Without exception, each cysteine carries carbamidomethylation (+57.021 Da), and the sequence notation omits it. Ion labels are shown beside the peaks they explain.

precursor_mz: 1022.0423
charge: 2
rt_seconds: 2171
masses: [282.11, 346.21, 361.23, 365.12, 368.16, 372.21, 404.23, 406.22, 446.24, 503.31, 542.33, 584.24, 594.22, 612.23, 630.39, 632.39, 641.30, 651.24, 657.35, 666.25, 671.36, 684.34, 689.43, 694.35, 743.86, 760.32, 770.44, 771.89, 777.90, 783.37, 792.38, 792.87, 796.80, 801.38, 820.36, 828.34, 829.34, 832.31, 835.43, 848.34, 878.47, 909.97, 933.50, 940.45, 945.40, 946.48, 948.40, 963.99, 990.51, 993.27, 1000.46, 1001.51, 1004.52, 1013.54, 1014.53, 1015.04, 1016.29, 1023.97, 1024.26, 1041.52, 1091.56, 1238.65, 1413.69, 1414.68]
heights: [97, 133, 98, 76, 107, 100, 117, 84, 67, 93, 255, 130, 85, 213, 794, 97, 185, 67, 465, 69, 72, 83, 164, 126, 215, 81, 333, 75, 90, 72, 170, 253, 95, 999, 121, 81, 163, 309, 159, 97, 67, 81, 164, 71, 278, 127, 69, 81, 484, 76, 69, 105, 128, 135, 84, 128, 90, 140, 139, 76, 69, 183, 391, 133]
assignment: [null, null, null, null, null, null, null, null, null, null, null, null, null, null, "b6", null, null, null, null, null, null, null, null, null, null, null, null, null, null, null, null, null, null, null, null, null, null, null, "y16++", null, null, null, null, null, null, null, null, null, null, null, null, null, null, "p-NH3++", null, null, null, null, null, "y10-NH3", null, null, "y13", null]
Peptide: LIFGAKPEELGINAETGQR (tentative)
Precursor neutral mass: 2042.070 Da

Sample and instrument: Sample source (organism): Mycobacterium phage Bxb1. Experimental condition: material: purified phage particles; extract: SDS lysate, S-trap tryptic digest. Protease for the digest: trypsin. MS/MS acquired on timsTOF Pro 2.